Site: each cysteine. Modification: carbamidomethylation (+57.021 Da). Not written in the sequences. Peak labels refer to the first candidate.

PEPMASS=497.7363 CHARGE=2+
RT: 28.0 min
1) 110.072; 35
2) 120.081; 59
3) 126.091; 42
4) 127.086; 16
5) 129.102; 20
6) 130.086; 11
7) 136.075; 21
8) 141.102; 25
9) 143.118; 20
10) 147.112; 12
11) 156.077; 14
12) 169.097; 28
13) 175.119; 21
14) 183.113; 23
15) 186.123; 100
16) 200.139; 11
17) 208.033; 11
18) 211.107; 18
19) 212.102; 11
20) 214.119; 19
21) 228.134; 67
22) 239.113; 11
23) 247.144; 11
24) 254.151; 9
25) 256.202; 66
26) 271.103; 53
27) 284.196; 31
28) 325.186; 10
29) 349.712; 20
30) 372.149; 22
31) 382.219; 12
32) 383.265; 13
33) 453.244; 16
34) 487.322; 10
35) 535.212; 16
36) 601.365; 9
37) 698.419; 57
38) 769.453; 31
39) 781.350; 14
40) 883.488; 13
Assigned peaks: 271.103 -> y2, 372.149 -> y3, 535.212 -> y4, 781.350 -> y6, 214.119 -> b2, 186.123 -> a2, 110.072 -> Imm-H, 120.081 -> Imm-F, 136.075 -> Imm-Y
Match: NVFVYTHD (95%)
Formula: C46H63N11O14
Monoisotopic mass: 993.4556 Da
Mass error: +2.5 ppm
Explained intensity: 34%
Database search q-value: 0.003
Peptide ends: one end was not made by the enzyme

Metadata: Enzyme used for proteolysis: trypsin. Fragmentation was carried out by HCD, with Q Exactive as the instrument.